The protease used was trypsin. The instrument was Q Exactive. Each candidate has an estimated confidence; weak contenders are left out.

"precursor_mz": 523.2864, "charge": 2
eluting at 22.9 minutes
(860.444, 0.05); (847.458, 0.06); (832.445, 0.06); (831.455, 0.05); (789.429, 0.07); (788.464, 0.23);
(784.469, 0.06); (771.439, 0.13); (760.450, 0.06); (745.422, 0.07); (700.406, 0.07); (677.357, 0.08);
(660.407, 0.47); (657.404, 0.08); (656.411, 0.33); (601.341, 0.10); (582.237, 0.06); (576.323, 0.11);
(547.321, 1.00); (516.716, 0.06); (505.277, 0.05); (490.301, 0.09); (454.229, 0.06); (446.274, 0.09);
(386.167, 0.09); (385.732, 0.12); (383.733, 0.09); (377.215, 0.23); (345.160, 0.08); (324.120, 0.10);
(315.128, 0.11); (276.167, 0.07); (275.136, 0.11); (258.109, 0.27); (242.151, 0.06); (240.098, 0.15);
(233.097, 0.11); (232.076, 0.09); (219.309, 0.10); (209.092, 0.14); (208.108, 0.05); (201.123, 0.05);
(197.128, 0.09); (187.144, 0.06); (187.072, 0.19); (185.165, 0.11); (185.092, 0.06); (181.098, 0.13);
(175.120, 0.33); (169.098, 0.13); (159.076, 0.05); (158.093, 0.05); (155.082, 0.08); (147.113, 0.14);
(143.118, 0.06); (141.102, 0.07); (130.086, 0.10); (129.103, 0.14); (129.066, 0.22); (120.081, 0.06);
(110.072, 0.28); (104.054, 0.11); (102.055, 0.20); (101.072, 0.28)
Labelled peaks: 175.120 [y1] | 276.167 [y2] | 377.215 [y3] | 490.301 [y4] | 547.321 [y5] | 660.407 [y6] | 788.464 [y7] | 129.066 [b2] | 258.109 [b3] | 386.167 [b4] | 158.093 [y1-NH3] | 771.439 [y7-NH3] | 385.732 [y7-H2O++] | 240.098 [b3-H2O] | 101.072 [a2] | 159.076 [internal GE-CO] | 187.072 [internal GE] | 242.151 [internal QL] | 102.055 [immonium E]
Matches: {"AGEQLGLTTR": "confident, 99%"}
Modified residues: none; Monoisotopic mass: 1044.5564 Da; Intensity explained: 50%; Bond coverage: 8 of 9; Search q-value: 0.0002